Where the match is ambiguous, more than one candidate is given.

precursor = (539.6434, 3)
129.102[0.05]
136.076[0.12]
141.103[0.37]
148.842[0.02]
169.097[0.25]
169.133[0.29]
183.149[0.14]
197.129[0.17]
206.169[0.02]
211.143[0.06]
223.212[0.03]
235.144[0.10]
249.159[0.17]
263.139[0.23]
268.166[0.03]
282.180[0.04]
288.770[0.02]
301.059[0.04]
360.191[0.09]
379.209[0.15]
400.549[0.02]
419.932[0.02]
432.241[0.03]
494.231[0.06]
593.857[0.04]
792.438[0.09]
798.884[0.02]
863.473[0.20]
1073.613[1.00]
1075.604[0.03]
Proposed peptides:
1. APVYIPLAGLKDFGR	99%
Mods: none
Molecular formula: C77H121N19O19
Calculated monoisotopic mass: 1615.9086 Da
Precursor mass error: -0.1 ppm
Matched intensity: 89%
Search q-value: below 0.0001
Protein: Uncharacterized protein (NVIE_017090, A0A060HS38)
Protein positions: 5-19
Species: Nitrososphaera viennensis
Precursor neutral mass: 1615.908 Da
Residues the ladder does not order: A1-P2, P6-L7, G9-K11, F13-R15
Fragment annotation: 136.076 (imm Y); 141.103 (a2); 169.097 (b2); 169.133 (internal PV-CO); 183.149 (internal IP-CO); 197.129 (internal PV); 211.143 (internal IP); 235.144 (internal VY-CO); 263.139 (internal VY); 268.166 (b3); 282.180 (internal PLA); 360.191 (internal PVY); 379.209 (y3); 432.241 (y8^2); 494.231 (y4); 593.857 (y11^2); 792.438 (y7); 863.473 (y8); 1073.613 (y10)

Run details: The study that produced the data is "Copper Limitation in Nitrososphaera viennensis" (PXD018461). Sample: Nitrososphaera viennensis EN76. Biomass filtered, bead-beating lysis, TRIzol protein extraction, methanol/acetone wash, in-solution Lys-C/trypsin digestion, desalting; 0.5 µg peptides on EASY-Spray C18, label-free DDA HCD on Q Exactive Plus. Sample conditions: strain: EN76; material: cells; treatment: copper limitation (TETA chelator); time: 13 days; extract: TRIzol protein extract. Proteolysis: trypsin. The measurements were made on Q Exactive Plus. Fragment m/z values are singly charged equivalents where a charge could be assigned, and as recorded otherwise.